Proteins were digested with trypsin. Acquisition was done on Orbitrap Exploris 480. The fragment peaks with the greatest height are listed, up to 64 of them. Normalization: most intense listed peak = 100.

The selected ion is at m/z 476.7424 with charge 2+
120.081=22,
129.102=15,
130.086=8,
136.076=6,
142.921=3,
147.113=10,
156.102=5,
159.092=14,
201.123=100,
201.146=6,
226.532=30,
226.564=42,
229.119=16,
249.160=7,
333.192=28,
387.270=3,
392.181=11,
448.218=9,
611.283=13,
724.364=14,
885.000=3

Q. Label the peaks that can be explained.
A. y1-H2O (129.10) | y1-NH3 (130.09) | imm Y (136.08) | y1 (147.11) | imm W (159.09) | a2 (201.12) | b2 (229.12) | y2 (333.19) | int. LYD (392.18) | y3 (448.22) | y4 (611.28) | y5 (724.36)

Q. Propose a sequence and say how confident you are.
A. {"DILYDWK": "99%"}

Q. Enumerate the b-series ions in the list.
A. b2.

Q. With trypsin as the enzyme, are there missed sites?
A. No missed cleavages.

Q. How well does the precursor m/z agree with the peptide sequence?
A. Theory gives m/z 476.7424; the error is then +0.1 ppm.